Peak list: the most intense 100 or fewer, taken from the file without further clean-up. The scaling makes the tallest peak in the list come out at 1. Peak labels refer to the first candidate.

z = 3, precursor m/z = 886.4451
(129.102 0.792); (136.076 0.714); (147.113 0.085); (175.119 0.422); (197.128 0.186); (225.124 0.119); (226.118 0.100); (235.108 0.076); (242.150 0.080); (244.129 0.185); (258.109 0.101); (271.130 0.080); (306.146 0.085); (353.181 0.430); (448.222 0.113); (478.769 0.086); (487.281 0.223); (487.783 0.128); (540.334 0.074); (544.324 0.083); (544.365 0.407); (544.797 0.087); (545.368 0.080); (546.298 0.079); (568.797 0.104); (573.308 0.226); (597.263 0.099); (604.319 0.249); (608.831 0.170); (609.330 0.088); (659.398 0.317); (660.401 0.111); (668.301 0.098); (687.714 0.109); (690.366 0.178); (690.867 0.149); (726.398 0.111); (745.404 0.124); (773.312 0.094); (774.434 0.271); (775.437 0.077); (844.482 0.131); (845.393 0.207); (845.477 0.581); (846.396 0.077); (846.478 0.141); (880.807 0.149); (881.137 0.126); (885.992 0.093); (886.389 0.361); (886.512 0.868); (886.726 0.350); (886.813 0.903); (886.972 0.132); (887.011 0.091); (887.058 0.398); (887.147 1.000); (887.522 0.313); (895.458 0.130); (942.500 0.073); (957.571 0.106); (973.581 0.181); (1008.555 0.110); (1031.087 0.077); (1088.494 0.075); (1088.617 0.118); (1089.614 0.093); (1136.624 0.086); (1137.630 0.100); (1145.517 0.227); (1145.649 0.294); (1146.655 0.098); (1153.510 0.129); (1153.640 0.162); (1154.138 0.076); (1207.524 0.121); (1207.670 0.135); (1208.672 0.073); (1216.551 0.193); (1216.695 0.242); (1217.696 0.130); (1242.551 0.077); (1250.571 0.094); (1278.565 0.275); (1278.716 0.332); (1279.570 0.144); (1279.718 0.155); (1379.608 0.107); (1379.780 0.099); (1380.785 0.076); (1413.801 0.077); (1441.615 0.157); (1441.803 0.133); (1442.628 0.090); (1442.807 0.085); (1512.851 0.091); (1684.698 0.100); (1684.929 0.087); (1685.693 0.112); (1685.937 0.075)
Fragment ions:
y1 +R: 175.119
y4 +IQK: 544.365
y5 +D: 659.398
y6 +D: 774.434
y8^2 +KA: 487.281
y9^2 +D: 544.797
y10^2 +G: 573.308
y11^2 +A: 608.831
y12^2 +Y: 690.366
b2 +(-17.03)-QL: 225.124
b3 +Q: 353.181
b5 +ED: 597.263
b6 +A: 668.301
b8^2 +AR: 448.222
b10^2 +LQ: 568.797
b11^2 +A: 604.319
y8-17^2: 478.769
a2: 197.128
imm(Y): 136.076
y8^2 iso1: 487.783
y4 iso1: 545.368
y11^2 iso1: 609.330
y5 iso1: 660.401
y12^2 iso1: 690.867
y6 iso1: 775.437
Likeliest peptide: (-17.03)-QLQEDAARLQAAYAGDKADDIQKR, probability 99%
Modified residues: cyclisation to pyroglutamate on the N-terminus
Elemental formula: C112H181N35O40
Theoretical neutral mass: 2656.3205 Da
Mass error: -2.6 ppm
Share of listed intensity explained: 27%
Bond coverage: 16 of 23
From protein: Spectrin beta chain, non-erythrocytic 1 (SPTBN1, Q01082)
Residues: 1862-1885
Species: Homo sapiens

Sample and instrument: The sample was obtained from Homo sapiens. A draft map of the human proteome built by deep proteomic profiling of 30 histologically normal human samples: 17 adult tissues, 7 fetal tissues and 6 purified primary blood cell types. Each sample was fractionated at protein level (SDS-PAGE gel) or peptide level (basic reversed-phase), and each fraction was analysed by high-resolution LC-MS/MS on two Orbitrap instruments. The sample: clinical group: histologically normal; time: adult; material: frontal cortex; extract: basic reversed-phase peptide fractionation; method: basic reversed-phase fractionation, LTQ Orbitrap Elite; fraction: 23. Protease used: trypsin. Which fragmentation method? HCD.